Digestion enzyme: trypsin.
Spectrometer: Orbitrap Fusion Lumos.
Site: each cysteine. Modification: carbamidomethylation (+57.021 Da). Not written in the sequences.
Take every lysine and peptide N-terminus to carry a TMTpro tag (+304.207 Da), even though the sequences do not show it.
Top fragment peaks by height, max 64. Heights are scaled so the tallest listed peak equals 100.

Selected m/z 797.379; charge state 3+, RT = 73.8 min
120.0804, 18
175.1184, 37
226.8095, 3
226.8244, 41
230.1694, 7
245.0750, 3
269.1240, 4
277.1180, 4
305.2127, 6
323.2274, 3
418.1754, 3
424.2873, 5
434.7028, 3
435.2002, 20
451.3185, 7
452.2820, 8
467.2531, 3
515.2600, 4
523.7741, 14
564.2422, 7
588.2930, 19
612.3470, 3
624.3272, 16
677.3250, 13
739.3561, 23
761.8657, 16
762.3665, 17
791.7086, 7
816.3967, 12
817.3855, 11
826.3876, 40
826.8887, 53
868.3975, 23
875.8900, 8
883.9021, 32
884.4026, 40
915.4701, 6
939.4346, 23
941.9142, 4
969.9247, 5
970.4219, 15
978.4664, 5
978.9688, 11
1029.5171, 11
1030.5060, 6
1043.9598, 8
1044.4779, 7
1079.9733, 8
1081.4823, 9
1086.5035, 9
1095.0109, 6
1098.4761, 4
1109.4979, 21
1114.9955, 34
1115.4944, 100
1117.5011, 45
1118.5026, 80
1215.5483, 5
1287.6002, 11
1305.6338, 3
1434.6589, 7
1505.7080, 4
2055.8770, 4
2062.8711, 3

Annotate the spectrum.
175.12 -> y1+; 435.20 -> y3+; 564.24 -> y4+; 677.33 -> y5+; 523.77 -> y8++; 588.29 -> y9++; 761.87 -> y12++; 826.39 -> y13++; 883.90 -> y14++; 969.92 -> y16++; 452.28 -> b1+; 624.33 -> b3+; 739.36 -> b4+; 868.40 -> b5+; 939.43 -> b6+; 1086.50 -> b7+; 1215.55 -> b8+; 978.47 -> b14++; 418.18 -> y3-NH3+; 816.40 -> y6-NH3+; 915.47 -> y7-NH3+; 1029.52 -> y8-NH3+; 515.26 -> y8-NH3++; 1287.60 -> y10-NH3+; 1434.66 -> y11-NH3+; 1505.71 -> y12-NH3+; 817.39 -> y13-H2O++; 424.29 -> a1+; 791.71 -> prec-NH3+++; 245.08 -> DE internal; 277.12 -> FE internal; 120.08 -> F immonium; 305.21 -> tag ion; 762.37 -> y12++ M+1; 826.89 -> y13++ M+1; 884.40 -> y14++ M+1; 978.97 -> b14++ M+1

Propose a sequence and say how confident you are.
FGDDEAFEENVRLEMER (high)

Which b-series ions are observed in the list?
b1, b3, b4, b5, b6, b7, b8 and b14.

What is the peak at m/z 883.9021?
What appears at m/z 883.9021 is y14++, namely the last 14 residues (DEAFEENVRLEMER), charge 2+.